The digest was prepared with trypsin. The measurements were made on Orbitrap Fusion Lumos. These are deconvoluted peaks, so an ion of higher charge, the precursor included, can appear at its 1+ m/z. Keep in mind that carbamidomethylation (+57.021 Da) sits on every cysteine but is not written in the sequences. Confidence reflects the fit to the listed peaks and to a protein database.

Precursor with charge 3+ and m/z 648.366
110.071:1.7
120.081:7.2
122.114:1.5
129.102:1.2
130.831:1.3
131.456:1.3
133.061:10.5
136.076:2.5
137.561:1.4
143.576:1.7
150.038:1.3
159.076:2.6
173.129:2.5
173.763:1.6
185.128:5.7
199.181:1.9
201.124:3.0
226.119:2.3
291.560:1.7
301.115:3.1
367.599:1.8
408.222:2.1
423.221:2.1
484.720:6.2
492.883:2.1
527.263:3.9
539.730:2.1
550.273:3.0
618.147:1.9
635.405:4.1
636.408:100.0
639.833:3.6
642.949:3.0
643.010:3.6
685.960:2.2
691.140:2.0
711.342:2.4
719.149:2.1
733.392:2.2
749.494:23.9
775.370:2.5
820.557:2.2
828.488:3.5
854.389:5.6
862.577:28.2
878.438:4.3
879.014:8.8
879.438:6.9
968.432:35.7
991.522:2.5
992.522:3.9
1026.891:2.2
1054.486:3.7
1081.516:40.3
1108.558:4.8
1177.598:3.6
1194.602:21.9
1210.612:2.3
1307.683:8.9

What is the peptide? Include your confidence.
1. DATSR(+10.01)PTDNILIPQLIR(+10.01)	very high

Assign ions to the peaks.
y1 = 185.13 | y5 = 636.41 | y6 = 749.49 | y7 = 862.58 | y14^2+ = 828.49 | y15^2+ = 879.01 | b8 = 854.39 | b9 = 968.43 | b9^2+ = 484.72 | b10 = 1081.52 | b11 = 1194.60 | b12 = 1307.68 | a2 = 159.08 | internal-PQ = 226.12

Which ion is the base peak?
m/z 636.408 represents y5, namely the last 5 residues (PQLIR), charge 1+.